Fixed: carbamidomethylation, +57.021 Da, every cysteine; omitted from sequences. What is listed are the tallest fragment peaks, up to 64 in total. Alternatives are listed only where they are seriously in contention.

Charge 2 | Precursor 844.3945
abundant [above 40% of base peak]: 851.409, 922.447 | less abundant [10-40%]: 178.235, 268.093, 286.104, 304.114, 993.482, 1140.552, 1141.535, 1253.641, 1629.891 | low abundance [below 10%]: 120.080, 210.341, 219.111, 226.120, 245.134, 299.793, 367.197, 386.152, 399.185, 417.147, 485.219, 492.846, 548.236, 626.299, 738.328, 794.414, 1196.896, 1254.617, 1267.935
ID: DSTMLFAAPQCVGYK
P(correct): 99%
Other possibilities: none close
Mass error: -0.1 ppm
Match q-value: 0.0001
Neutral mass: 1686.774 Da
Ion assignments: 851.409 y7; 922.447 y8; 993.482 y9; 286.104 b3-H2O; 1140.552 y10; 304.114 b3; 1253.641 y11; 417.147 b4-H2O; 367.197 y3; 386.152 internal PQC; 485.219 internal PQCV; 626.299 y5; 245.134 internal ML; 226.120 internal PQ; 548.236 b5; 120.080 F immonium; 219.111 internal FA

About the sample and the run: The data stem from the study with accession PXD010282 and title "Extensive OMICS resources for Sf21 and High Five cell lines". The study's record names Spodoptera frugiperda and Trichoplusia ni. Sample conditions: strain: High Five; material: cells; extract: tryptic peptides, high pH reversed-phase prefractionated; method: MaxQuant Andromeda peak list, HCD FTMS. The sample was digested using trypsin. Charge deconvolution was applied to those fragments whose charge was readable.